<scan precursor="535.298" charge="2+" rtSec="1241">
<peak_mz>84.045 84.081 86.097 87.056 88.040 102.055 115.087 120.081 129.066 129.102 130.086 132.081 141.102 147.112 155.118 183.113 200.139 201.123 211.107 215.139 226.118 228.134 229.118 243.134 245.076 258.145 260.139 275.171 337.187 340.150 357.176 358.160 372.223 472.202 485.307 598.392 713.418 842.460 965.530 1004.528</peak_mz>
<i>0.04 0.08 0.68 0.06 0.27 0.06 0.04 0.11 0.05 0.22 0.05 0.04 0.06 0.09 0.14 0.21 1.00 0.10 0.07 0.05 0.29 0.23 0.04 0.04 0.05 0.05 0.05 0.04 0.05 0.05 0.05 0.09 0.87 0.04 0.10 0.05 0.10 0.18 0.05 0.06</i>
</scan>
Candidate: NLEDILPQK
Estimated confidence: near certain
Chemical formula: C47H80N12O16
Calculated monoisotopic mass: 1068.5815 Da
Explained intensity: 86%
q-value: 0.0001
Protein match: Peptide chain release factor 1 (prfA, B5Y8S6)
Protein positions: 85-93
Species: Coprothermobacter proteolyticus
Annotation: 84.045 (immonium E-18), 84.081 (immonium K-17), 86.097 (immonium L/I), 87.056 (a(1)), 88.040 (immonium D), 102.055 (immonium E), 129.102 (y(1)-18), 130.086 (y(1)-17), 147.112 (y(1)), 200.139 (a(2)), 201.123 (int. DI-28), 211.107 (b(2)-17), 215.139 (int. LE-28), 226.118 (int. PQ), 228.134 (b(2)), 229.118 (int. DI), 243.134 (int. LE), 245.076 (int. ED), 258.145 (y(2)-17), 275.171 (y(2)), 340.150 (b(3)-17), 357.176 (b(3)), 358.160 (int. LED), 372.223 (y(3)), 472.202 (b(4)), 485.307 (y(4)), 598.392 (y(5)), 713.418 (y(6)), 842.460 (y(7))

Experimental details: The proteins underwent trypsin digestion. Instrument and fragmentation method: Q Exactive, HCD.